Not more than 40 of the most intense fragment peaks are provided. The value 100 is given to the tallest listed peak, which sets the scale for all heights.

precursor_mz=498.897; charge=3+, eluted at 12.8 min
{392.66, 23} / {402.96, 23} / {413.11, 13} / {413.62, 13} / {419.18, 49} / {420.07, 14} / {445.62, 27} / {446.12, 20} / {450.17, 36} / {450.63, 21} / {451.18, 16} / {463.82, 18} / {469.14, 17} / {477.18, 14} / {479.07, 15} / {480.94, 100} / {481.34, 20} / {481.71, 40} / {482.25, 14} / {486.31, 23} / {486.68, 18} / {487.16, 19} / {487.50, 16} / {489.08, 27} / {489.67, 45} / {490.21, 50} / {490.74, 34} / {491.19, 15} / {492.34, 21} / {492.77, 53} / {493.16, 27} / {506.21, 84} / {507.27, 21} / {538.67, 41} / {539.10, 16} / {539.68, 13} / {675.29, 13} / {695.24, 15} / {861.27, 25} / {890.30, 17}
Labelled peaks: 419.18 [y4], 420.07 [y4 M+1], 445.62 [b8²⁺], 493.16 [precursor-H2O³⁺], 506.21 [y5], 507.27 [y5 M+1], 538.67 [b10²⁺], 890.30 [b8]
Interpretation: KPM[+15.9949]ADESDVSGSQK [probable, 90%]
Modifications: oxidation on M3
Explained intensity: 26%
Bond coverage: 3 of 13
Source protein: Short-wave-sensitive opsin 1 (Opn1sw, P51491)
Residues: 319-332
Protein's organism: Mus musculus
Order taken from the database: K1-D8, G11-K14

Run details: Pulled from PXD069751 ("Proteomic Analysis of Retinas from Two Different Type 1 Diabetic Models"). Material from Mus musculus was analysed. Sample details: material: retina. The proteins were cleaved with trypsin. Fragment spectra were generated by CID and measured on Orbitrap Eclipse. Fragment masses are of low resolution, good to about 0.5 m/z.